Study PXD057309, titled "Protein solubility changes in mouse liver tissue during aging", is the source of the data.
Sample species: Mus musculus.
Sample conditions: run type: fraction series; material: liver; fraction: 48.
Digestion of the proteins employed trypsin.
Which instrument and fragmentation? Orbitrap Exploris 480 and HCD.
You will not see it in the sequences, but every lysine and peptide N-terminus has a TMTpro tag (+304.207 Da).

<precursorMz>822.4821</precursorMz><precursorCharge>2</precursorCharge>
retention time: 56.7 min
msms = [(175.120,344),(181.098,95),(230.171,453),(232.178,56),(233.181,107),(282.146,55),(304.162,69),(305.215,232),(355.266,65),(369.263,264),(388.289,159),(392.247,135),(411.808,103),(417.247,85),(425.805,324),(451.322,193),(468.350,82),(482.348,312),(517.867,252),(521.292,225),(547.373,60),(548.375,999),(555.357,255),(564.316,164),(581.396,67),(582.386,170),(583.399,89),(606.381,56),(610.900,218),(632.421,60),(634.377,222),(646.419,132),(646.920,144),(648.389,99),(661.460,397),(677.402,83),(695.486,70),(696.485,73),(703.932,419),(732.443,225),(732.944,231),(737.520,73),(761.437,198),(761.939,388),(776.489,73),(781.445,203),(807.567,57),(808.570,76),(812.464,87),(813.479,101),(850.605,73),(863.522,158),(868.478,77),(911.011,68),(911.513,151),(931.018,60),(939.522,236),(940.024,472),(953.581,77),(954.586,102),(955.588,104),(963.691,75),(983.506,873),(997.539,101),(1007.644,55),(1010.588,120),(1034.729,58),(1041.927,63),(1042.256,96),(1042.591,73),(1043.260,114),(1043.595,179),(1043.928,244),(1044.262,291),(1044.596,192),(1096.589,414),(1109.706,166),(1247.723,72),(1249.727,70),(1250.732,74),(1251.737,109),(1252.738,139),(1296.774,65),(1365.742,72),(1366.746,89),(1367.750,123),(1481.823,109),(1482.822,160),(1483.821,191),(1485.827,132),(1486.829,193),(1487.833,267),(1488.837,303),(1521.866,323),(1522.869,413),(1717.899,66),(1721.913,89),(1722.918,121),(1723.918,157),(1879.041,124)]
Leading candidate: SELFSDLPK
Confidence: firm, 99%
Other possibilities: -
Mods: only the fixed ones; Molecular formula: C63[13C]14H124N12[15N]4O22; Monoisotopic mass: 1642.9427 Da; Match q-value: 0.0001; Source protein: Probable arginine--tRNA ligase, mitochondrial (Rars2, Q3U186); Residues: 116-124; Residues whose order the peaks leave open: none
Labelled peaks:
305.215	cleaved tag
392.247	b1
451.322	y1
521.292	b2
548.375	y2
606.381	a3
634.377	b3
661.460	y3
776.489	y4
781.445	b4
813.479	precursor-H2O^2
863.522	y5
868.478	b5
983.506	b6
1010.588	y6
1096.589	b7